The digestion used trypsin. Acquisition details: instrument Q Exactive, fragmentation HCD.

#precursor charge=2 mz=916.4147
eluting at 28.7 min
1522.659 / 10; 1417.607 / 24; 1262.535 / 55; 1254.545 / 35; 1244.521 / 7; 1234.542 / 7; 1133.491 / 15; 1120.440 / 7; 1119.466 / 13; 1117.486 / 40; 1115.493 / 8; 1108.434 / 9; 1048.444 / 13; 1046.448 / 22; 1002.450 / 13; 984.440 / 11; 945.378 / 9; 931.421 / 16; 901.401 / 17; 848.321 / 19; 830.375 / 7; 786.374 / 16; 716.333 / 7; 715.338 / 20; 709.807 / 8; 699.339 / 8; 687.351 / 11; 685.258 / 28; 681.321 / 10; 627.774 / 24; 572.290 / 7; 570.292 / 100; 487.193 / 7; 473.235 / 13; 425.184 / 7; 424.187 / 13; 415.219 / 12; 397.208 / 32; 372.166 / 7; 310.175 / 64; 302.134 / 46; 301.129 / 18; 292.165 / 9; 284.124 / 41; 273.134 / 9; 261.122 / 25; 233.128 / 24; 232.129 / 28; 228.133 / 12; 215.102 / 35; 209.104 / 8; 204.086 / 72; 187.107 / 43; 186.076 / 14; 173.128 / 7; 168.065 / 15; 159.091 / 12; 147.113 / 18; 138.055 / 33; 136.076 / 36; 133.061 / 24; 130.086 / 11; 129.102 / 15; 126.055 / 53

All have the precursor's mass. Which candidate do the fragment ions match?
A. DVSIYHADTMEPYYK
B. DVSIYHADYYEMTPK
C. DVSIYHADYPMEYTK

Option A, DVSIYHADTMEPYYK.

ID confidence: near certain
Marked peaks: 129.10 = y1-H2O, 130.09 = y1-NH3, 136.08 = imm(Y), 147.11 = y1, 187.11 = a2, 209.10 = int HA, 215.10 = b2, 233.13 = int PY-CO, 261.12 = int PY, 273.13 = int YH-CO, 284.12 = b3-H2O, 292.17 = y2-H2O, 301.13 = int YH, 302.13 = b3, 310.18 = y2, 372.17 = int YHA, 397.21 = b4-H2O, 415.22 = b4, 424.19 = int PYY, 473.24 = y3, 487.19 = int YHAD, 570.29 = y4, 627.77 = y10++, 681.32 = y5-H2O, 699.34 = y5, 715.34 = b6, 786.37 = b7, 830.38 = y6, 901.40 = b8, 931.42 = y7, 984.44 = b9-H2O, 1002.45 = b9, 1046.45 = y8, 1117.49 = y9, 1133.49 = b10, 1234.54 = a11, 1244.52 = b11-H2O, 1254.55 = y10, 1262.54 = b11, 1417.61 = y11, 1522.66 = b13